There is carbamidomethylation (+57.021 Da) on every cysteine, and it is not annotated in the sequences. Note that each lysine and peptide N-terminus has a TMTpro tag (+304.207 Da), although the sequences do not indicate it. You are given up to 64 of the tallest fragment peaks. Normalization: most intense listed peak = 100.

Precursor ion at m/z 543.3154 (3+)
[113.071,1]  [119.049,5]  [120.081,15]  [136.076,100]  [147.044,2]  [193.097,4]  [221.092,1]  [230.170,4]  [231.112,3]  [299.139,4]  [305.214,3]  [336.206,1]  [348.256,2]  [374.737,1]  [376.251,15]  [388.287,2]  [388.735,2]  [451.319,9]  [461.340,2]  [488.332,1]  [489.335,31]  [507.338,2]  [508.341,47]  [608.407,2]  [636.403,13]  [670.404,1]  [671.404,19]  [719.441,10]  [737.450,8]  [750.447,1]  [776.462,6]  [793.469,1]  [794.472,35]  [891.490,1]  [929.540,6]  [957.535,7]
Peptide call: AIFTGYYGK
Posterior probability: 99%
Lower-ranked matches: n/a
Molecular formula: C66[13C]14H120N12[15N]4O19; Monoisotopic mass: 1626.9267 Da; Precursor error: -1.4 ppm; Intensity explained: 91%; Cleavages seen: 8 of 8; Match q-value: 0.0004; Species: Rattus norvegicus; Order taken from the database: none
What each peak is: immonium F (120.08) | immonium Y (136.08) | internal-GY-CO (193.10) | internal-GY (221.09) | intact tag (305.21) | y3++ (336.21) | a1 (348.26) | b1 (376.25) | y1 (451.32) | a2 (461.34) | b2 (489.34) | y2 (508.34) | a3 (608.41) | b3 (636.40) | y3 (671.40) | b4-H2O (719.44) | b4 (737.45) | b5-H2O (776.46) | b5 (794.47) | y5 (891.49) | a6 (929.54) | b6 (957.54)

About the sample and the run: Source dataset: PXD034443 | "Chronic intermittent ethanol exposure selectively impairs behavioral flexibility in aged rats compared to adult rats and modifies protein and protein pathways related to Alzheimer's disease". Origin (species): Rattus norvegicus. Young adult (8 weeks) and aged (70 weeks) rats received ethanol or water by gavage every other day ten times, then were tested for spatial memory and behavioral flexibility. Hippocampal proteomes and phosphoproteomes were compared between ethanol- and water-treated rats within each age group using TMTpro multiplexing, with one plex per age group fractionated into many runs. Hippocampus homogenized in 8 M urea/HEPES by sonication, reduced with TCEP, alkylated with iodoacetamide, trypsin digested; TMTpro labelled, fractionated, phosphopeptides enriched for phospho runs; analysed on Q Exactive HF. Recorded for this sample: material: hippocampus; time: young adult (8 weeks old at start); extract: phosphopeptide enrichment; tmt mix: ethanol gavage and water gavage rats; fraction: 10. The proteins underwent trypsin digestion. Measurements were performed with Q Exactive HF as the instrument.